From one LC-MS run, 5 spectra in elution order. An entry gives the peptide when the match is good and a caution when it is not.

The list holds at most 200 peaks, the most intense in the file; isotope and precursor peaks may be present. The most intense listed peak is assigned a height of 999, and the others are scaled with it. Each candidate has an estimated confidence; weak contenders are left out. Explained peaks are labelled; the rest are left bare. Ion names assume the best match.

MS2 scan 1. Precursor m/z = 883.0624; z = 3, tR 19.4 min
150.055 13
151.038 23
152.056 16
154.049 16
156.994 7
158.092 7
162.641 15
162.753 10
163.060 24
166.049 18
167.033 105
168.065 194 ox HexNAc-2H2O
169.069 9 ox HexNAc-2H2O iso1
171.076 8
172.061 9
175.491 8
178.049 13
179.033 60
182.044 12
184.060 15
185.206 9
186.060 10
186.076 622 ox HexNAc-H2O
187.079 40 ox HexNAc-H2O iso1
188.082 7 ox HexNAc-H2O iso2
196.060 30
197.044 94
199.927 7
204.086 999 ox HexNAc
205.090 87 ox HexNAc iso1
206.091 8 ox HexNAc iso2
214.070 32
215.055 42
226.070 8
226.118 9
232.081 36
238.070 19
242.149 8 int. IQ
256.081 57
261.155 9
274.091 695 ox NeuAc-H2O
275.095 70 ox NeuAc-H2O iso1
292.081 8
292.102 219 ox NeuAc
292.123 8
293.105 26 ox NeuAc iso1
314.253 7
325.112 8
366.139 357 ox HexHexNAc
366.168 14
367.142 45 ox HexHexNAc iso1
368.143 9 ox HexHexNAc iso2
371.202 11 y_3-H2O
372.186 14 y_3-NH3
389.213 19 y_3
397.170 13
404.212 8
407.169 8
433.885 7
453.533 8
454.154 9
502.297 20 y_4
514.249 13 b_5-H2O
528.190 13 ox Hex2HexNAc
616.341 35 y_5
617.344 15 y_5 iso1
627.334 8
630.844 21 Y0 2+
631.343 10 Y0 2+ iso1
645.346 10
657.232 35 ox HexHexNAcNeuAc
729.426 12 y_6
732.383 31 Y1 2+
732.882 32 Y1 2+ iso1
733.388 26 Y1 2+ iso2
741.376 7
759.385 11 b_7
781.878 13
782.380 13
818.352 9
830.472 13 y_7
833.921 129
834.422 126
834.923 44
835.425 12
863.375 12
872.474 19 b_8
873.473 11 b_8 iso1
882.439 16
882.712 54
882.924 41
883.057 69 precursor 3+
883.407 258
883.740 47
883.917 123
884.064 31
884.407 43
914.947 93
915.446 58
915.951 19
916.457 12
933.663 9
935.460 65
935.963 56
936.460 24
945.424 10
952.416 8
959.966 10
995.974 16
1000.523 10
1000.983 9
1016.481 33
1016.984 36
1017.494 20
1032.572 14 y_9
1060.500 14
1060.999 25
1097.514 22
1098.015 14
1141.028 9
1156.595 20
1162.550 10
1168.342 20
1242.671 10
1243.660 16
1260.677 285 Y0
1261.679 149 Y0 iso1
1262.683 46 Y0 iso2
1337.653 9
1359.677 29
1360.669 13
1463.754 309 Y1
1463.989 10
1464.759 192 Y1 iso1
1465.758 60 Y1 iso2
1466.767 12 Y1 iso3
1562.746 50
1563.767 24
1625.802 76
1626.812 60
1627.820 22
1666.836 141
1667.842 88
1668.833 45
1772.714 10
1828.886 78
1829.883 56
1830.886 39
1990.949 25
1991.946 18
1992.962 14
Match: VETTTLNIQNK + O-linked sugar of composition HexNAc3Hex3NeuAc1 (+1386.492 Da) (site open)
Estimated probability: 0.90
Neutral mass: 2646.165 Da

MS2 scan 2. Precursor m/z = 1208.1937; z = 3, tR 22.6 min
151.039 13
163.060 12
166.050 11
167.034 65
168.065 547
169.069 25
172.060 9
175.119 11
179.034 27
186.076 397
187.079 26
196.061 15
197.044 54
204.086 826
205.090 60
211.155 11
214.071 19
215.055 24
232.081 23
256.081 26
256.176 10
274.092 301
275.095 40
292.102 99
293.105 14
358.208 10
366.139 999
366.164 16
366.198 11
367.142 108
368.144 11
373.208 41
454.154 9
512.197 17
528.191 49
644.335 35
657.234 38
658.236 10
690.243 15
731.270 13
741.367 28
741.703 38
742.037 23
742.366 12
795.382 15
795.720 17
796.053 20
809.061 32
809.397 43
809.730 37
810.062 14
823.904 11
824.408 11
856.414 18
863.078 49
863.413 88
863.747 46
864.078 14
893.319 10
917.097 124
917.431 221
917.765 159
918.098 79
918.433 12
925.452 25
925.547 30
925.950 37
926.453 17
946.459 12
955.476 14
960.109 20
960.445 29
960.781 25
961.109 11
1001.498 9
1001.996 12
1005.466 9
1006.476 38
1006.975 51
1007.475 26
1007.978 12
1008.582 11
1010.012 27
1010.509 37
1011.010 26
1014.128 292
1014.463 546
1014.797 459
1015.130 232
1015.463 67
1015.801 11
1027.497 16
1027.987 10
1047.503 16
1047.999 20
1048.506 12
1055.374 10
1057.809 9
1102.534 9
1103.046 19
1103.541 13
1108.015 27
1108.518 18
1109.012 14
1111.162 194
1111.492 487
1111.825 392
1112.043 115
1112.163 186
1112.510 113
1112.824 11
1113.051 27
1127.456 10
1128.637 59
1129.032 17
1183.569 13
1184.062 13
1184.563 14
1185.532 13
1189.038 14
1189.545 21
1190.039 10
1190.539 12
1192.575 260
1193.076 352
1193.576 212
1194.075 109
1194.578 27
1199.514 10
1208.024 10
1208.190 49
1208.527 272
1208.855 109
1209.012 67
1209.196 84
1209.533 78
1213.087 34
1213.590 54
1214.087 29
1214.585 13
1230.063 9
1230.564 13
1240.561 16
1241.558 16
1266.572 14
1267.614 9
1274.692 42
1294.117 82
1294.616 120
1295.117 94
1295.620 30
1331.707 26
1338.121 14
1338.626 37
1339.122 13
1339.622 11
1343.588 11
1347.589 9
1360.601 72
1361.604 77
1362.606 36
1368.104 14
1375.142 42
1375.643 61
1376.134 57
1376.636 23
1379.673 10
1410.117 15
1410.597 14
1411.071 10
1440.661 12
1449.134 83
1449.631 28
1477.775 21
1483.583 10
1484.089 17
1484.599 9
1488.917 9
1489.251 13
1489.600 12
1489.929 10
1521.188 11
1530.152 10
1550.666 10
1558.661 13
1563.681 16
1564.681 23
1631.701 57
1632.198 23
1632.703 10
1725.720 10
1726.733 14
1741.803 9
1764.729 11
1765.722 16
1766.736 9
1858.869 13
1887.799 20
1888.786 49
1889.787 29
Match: no peptide assigned
Neutral mass: 3621.559 Da

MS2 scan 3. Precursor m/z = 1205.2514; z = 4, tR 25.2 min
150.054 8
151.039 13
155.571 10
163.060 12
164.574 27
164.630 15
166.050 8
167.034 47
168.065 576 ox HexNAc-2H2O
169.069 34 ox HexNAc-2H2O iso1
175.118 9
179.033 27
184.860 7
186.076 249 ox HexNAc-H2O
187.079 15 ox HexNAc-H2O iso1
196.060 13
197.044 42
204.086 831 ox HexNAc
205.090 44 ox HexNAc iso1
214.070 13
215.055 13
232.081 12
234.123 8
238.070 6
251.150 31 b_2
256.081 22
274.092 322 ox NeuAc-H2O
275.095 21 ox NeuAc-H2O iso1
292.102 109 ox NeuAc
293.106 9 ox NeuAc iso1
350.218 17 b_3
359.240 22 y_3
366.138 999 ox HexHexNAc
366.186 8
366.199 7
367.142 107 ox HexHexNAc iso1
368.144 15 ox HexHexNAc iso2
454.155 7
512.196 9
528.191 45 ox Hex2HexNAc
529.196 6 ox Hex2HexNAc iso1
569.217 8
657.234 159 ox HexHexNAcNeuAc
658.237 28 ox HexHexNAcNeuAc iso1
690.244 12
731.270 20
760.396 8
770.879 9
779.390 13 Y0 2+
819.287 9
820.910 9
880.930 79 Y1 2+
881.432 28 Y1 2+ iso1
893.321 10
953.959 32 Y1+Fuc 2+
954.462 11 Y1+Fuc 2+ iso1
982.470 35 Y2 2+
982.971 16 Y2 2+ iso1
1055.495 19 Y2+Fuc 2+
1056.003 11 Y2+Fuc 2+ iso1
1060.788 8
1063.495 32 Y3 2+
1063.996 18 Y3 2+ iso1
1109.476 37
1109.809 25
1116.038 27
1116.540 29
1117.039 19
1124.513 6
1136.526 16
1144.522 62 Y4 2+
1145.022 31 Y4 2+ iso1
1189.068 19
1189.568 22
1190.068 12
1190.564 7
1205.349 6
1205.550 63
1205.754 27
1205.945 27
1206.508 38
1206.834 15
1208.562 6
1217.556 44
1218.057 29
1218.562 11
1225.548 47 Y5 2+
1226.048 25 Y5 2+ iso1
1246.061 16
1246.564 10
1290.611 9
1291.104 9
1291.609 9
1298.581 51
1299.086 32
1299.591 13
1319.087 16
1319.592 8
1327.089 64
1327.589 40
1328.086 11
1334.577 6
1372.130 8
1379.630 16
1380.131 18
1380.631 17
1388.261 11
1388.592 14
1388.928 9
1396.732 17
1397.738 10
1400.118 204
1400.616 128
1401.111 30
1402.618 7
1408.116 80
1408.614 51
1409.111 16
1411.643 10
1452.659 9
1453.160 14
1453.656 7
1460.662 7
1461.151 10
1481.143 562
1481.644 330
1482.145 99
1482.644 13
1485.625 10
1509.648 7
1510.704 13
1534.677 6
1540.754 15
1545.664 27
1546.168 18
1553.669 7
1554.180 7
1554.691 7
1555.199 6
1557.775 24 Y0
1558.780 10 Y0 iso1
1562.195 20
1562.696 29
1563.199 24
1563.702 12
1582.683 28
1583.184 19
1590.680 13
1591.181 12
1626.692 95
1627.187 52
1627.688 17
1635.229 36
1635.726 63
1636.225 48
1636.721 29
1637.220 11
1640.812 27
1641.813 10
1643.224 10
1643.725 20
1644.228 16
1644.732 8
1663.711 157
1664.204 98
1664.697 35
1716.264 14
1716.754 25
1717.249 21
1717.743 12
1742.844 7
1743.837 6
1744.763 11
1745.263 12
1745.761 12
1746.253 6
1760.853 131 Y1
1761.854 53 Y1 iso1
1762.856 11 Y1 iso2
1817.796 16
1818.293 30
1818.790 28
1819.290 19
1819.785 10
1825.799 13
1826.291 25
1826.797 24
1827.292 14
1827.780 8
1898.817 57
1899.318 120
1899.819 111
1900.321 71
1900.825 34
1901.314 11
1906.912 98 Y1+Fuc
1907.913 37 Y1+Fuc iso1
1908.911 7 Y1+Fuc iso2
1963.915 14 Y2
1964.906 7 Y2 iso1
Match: LHVGNYNGTAGDALR carrying about 3260 Da of N-glycan of unsettled composition
Estimated probability: 0.90
Neutral mass: 4816.976 Da

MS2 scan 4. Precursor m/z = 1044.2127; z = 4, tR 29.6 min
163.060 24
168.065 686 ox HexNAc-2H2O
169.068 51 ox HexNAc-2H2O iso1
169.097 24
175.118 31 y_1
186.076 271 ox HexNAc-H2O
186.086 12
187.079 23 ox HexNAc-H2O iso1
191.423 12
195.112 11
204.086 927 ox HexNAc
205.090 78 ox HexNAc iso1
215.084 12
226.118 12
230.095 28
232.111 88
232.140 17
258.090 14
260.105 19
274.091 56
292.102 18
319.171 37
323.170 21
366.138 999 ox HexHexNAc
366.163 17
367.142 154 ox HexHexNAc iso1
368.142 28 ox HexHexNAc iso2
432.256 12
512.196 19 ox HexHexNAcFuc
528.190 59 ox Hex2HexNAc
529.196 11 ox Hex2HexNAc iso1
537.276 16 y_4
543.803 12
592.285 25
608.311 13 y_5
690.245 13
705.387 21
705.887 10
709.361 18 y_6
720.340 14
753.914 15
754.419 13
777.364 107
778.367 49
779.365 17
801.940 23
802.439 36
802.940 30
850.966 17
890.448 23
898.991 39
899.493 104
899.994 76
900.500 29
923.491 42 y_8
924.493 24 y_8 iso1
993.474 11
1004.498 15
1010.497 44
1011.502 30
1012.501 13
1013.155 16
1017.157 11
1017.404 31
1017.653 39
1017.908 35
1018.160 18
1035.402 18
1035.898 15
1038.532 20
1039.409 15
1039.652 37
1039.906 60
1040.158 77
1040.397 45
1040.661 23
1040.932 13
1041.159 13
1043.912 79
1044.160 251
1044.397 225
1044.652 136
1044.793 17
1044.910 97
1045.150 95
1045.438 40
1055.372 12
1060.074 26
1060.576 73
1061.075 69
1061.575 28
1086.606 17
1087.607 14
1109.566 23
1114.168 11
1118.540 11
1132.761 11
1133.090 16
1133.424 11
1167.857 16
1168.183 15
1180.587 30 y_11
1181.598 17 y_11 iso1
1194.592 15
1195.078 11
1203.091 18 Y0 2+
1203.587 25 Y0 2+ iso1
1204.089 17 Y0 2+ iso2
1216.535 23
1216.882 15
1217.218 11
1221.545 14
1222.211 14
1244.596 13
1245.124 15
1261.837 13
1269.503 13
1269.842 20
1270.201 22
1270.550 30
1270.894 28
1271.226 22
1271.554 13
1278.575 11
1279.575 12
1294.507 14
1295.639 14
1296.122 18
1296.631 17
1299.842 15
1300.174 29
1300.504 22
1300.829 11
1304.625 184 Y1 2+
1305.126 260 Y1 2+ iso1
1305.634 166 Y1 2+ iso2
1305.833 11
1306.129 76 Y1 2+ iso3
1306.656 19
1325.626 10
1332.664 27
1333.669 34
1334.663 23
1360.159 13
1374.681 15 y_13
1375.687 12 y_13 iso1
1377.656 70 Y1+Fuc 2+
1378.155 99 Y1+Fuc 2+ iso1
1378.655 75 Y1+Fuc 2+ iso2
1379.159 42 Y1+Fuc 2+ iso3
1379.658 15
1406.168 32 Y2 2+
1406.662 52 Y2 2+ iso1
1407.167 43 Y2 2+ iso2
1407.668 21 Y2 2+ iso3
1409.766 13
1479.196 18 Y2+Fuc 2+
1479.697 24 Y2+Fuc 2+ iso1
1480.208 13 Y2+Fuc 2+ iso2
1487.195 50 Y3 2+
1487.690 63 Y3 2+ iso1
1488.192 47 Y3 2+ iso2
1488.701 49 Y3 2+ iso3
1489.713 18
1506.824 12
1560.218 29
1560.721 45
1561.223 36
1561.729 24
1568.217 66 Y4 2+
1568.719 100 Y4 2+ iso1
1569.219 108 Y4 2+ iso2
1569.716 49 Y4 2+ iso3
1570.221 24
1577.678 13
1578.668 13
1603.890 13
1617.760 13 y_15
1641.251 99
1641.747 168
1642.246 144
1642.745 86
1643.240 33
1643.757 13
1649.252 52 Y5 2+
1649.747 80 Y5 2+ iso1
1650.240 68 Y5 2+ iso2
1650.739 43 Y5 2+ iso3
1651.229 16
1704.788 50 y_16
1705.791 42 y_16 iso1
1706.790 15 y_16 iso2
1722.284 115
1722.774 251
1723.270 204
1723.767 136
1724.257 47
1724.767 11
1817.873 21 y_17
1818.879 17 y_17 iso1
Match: GNTTTLISENGHAADTLTATNFR with an N-glycan of about 1769 Da, composition not settled
Estimated probability: 0.90
Neutral mass: 4172.822 Da

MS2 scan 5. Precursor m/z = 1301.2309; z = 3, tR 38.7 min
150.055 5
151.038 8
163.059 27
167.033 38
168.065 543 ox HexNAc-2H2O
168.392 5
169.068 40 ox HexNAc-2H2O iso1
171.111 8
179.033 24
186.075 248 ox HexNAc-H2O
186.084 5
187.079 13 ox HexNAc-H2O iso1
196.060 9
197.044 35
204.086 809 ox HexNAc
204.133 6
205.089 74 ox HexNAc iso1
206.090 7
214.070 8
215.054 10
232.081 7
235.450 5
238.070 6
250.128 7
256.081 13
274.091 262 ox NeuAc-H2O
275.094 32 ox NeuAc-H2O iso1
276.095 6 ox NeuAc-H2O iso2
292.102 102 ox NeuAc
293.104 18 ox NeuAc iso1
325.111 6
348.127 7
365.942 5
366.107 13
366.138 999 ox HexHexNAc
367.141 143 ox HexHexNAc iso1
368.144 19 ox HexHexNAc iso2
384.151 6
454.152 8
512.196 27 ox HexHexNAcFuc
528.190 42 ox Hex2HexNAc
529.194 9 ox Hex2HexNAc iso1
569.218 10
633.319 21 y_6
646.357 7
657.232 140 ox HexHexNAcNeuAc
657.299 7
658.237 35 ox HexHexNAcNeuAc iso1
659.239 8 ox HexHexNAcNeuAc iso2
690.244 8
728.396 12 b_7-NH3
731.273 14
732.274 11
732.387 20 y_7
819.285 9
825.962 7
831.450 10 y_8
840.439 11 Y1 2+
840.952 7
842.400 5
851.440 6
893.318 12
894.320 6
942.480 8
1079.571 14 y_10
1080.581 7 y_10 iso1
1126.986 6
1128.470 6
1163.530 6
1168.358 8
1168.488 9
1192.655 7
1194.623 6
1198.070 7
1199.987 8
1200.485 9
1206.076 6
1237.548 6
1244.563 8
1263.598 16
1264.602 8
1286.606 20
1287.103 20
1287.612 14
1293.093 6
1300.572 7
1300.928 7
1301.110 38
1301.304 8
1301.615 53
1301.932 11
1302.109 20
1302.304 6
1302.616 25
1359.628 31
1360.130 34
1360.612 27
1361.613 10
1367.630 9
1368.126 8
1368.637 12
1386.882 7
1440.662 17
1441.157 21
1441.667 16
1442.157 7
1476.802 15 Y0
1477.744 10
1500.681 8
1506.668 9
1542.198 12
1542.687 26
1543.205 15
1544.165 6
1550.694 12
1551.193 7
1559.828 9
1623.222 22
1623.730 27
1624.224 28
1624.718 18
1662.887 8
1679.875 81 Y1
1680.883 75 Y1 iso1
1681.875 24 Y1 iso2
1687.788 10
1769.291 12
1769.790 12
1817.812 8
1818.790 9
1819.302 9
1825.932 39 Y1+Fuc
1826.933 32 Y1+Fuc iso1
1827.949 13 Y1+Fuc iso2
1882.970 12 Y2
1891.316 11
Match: VAN[+2424.8671]LTFVVNSLDGK
Estimated probability: 0.90
Explained intensity: 76%
Bonds covered: 4 of 13
Neutral mass: 3900.671 Da

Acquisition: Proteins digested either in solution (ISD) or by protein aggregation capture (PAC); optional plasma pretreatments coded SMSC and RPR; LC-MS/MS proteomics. Cleavage enzyme: trypsin. How were the ions fragmented? By HCD.